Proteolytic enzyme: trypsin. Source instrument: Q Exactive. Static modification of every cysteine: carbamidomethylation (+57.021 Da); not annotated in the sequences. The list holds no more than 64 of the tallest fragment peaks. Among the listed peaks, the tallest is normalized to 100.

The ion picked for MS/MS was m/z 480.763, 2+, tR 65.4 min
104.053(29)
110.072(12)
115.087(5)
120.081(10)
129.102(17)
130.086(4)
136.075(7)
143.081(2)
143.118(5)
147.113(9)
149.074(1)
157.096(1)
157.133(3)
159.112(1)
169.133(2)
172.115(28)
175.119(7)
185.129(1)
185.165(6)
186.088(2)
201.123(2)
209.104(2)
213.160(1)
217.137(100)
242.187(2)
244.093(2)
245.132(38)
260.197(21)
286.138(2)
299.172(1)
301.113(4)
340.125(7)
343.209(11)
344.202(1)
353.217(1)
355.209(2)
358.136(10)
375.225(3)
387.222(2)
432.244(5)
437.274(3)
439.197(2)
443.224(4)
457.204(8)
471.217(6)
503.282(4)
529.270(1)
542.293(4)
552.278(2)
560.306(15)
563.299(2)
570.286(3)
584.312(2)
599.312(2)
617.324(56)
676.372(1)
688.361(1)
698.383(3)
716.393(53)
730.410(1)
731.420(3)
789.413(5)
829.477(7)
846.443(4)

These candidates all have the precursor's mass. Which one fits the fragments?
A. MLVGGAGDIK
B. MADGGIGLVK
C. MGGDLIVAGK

Answer: A
Count of matched b and y ions: 11 for A, 2 for B and 2 for C.

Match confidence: secure
What each peak is: a2 (217.14), y7 (617.32), y8 (716.39), b2 (245.13), imm(M) (104.05), y2 (260.20), y1-H2O (129.10), y6 (560.31), y1 (147.11), y9 (829.48), internal-LV-CO (185.17), y4 (432.24), y5 (503.28), y1-NH3 (130.09), y6-H2O (542.29), internal-GAGD (301.11), y8-H2O (698.38), y3 (375.23), internal-GDI (286.14), internal-GGA (186.09), y2-H2O (242.19), internal-AGD (244.09), y7-H2O (599.31), internal-VG (157.10), internal-LV (213.16), b3 (344.20)